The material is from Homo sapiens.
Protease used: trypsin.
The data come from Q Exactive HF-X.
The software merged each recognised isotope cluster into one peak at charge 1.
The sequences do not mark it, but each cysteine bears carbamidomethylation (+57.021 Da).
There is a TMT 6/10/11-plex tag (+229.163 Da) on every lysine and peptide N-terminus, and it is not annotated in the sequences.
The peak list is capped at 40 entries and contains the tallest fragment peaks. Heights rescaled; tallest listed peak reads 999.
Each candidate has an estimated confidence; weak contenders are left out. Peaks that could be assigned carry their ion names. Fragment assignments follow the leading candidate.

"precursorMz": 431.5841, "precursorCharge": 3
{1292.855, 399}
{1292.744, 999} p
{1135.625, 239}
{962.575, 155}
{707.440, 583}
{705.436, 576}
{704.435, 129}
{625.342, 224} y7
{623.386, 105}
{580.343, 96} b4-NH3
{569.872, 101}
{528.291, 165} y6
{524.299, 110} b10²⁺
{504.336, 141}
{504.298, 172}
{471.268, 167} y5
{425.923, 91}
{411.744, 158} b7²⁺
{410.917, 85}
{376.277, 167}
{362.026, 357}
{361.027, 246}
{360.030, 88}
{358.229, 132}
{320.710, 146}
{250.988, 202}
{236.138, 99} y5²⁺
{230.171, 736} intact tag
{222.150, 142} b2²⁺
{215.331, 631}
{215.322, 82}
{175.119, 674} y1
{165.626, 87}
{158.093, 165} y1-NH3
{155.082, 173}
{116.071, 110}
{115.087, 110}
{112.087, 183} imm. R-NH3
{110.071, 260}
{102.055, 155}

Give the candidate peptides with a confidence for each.
1. GRPGAPGPAGAR (99%)

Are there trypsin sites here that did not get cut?
No missed cleavages.

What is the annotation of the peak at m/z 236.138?
The ion at m/z 236.138 is y5²⁺, corresponding to the last 5 residues (PAGAR), charge 2+.

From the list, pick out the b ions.
b2, b7 and b10.

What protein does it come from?
Collagen alpha-1(I) chain (COL1A1, P02452), residues 311 to 322.